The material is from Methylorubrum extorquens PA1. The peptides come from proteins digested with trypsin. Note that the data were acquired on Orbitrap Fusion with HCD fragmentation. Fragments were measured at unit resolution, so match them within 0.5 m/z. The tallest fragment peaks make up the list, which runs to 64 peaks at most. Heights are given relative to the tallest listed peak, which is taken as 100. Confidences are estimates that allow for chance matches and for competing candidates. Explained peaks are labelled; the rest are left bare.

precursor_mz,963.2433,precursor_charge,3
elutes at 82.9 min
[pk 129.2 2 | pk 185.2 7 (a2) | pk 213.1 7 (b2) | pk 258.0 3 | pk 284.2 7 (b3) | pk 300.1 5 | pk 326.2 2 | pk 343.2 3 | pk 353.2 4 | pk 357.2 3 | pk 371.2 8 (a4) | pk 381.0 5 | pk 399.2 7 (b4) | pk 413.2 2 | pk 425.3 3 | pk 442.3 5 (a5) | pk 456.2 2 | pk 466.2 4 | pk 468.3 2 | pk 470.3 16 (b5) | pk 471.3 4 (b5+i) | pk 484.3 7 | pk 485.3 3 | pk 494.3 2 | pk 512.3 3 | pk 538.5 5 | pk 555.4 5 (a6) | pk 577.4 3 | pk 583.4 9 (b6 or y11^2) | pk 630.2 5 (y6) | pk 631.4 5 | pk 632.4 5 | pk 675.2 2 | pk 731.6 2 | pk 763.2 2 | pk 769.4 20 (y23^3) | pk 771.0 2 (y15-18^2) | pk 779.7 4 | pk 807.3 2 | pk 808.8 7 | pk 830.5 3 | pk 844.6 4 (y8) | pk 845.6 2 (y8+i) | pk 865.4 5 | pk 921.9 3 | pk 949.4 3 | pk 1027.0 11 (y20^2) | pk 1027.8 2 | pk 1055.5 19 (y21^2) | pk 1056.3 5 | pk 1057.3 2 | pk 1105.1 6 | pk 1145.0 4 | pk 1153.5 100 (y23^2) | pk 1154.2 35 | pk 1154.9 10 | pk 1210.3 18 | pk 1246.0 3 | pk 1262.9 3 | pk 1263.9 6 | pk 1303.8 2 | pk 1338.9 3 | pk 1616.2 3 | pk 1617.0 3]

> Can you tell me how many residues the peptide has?
It contains 29 residues.

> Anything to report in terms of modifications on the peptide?
No, nothing to report.

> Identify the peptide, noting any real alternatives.
VLADALPVGPLLIGPAKPAHILTPSVTAR
Assignment confidence: confident, 99%

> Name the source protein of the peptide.
NAD-dependent malic enzyme (dme, A0A1S1P810), residues 715 to 743 (shared; other genes: 1).

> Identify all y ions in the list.
y6, y8, y20, y21 and y23.

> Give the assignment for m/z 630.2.
m/z 630.2 = y6; the last 6 residues (PSVTAR), charge 1+.

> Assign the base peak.
The m/z 1153.5 peak is y23^2, meaning the last 23 residues (PVGPLLIGPAKPAHILTPSVTAR), charge 2+.